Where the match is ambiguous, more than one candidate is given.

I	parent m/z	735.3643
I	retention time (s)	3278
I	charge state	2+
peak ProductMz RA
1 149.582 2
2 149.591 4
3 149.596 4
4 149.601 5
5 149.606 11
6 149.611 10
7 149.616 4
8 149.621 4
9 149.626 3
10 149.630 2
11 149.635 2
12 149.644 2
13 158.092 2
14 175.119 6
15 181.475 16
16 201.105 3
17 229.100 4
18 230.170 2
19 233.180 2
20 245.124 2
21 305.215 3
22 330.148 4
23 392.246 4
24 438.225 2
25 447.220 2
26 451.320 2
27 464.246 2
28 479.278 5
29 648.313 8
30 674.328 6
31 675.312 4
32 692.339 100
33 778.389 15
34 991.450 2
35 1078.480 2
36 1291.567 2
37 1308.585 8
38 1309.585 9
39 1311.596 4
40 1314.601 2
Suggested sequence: [TMTpro]-SSPSDPMTTSR, probability 99%
Modified residues: a TMTpro tag on the N-terminus | Elemental formula: C53[13C]7H101N15[15N]2O23S | Mass error: -0.8 ppm | Intensity explained: 60% | Cleavages seen: 5 of 10 | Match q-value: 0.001 | Neutral mass: 1468.714 Da | Order not shown by the fragments: P3-D5, P6-M7, T8-S10
Annotated peaks:
158.092 → y1-NH3
175.119 → y1
201.105 → internal PM-CO
229.100 → internal PM
245.124 → y2-NH3
305.215 → intact tag
330.148 → internal PMT
392.246 → b1
447.220 → y4-NH3
464.246 → y4
479.278 → b2
674.328 → y6-H2O
675.312 → y6-NH3
692.339 → y6
778.389 → b5
991.450 → y9
1078.480 → y10

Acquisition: Species listed for the study: Homo sapiens and Mus musculus. Sample conditions: run type: fraction series; material: hippocampus; tmt channels: wild type and Crbn knockout mice (4 each); fraction: 14. Proteins were cut into peptides with trypsin. Spectra were acquired by HCD fragmentation; the instrument was Orbitrap Eclipse.